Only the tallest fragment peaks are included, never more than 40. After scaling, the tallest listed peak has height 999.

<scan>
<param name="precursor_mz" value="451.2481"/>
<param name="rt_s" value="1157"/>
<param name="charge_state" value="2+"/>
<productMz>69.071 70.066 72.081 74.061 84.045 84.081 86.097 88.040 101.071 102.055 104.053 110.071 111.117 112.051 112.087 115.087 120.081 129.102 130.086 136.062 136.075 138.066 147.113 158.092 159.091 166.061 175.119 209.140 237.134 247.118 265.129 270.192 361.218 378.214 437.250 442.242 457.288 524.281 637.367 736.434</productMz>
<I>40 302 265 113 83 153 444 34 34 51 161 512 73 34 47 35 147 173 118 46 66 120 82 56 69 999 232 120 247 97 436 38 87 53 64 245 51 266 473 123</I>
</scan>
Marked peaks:
- 175.119: y1+
- 361.218: y3+
- 524.281: y4+
- 637.367: y5+
- 736.434: y6+
- 166.061: b1+
- 265.129: b2+
- 378.214: b3+
- 158.092: y1-NH3+
- 247.118: b2-H2O+
- 138.066: a1+
- 237.134: a2+
- 442.242: precursor-H2O++
- 72.081: imm(V)
- 86.097: imm(L/I)
- 110.071: imm(H)
- 112.087: imm(R-NH3)
- 136.075: imm(Y)
Sequence: [Formyl]-HVLYSVR
Conf.: 0.85
Formula: C41H64N12O11; Error: -0.1 ppm; Intensity explained: 70%; Cleavages seen: 5 of 6; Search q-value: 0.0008; Precursor neutral mass: 900.482 Da

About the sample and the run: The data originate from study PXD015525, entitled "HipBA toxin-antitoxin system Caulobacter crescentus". Taxonomy: Caulobacter vibrioides NA1000. Sample conditions: strain: NA1000; material: cells; genotype: wild type; time: exponential phase; medium: PYE; extract: SCX fraction, IMAC phosphopeptide enrichment. Proteins were proteolysed with trypsin. Acquired on Q Exactive with HCD.